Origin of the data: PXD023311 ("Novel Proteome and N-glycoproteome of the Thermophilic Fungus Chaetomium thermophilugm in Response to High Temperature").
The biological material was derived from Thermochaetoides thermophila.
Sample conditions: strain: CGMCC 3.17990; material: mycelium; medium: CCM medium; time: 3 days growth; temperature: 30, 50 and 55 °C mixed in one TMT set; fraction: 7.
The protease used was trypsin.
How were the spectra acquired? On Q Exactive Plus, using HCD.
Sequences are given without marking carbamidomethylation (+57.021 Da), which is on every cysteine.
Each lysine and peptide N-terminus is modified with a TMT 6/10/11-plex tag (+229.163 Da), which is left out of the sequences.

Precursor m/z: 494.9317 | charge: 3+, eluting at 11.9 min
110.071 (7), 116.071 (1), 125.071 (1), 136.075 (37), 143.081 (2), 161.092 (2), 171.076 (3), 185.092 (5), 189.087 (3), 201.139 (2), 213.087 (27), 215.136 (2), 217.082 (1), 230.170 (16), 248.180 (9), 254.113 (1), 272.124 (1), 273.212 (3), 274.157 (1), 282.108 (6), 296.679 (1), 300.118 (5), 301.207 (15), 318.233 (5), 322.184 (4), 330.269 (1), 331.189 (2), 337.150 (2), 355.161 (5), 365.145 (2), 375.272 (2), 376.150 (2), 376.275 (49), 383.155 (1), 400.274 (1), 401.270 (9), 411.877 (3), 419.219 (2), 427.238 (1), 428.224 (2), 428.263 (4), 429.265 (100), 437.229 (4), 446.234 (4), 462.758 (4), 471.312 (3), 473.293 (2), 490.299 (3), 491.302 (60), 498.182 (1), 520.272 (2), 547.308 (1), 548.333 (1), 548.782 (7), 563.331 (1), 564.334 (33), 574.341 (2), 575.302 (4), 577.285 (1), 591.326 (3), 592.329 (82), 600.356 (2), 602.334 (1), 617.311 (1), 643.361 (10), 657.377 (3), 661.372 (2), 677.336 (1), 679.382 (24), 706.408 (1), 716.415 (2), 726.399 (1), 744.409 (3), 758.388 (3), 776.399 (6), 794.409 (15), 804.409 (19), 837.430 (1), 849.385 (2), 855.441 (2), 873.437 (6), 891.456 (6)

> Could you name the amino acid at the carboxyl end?
K = lysine.

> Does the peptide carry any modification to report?
No, none.

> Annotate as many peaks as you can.
429.265: b2
592.329: b3
491.302: y2
376.275: y1
136.075: Y immonium
564.334: a3
213.087: internal-PD
679.382: y4
804.409: b5
230.170: cleaved tag
794.409: y5
301.207: b1
401.270: a2
776.399: y5-18
282.108: internal-PDS-18
873.437: b6-18
185.092: internal-PD-28
300.118: internal-PDS
446.234: y6^2
575.302: b3-17
437.229: y6-18^2
171.076: internal-ST-18
273.212: a1
189.087: internal-ST
161.092: internal-ST-28
661.372: y4-18
376.150: internal-YPD
574.341: y3-18
331.189: y4-18^2
473.293: y2-18
296.679: y3^2
217.082: internal-TD

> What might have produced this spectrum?
AQYPDSTDK (prob. 99%)

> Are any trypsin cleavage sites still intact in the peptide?
None were missed.

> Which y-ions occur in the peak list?
y1, y2, y3, y4, y5 and y6.

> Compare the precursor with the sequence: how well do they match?
Against the calculated m/z of 494.9329, the error is -2.4 ppm.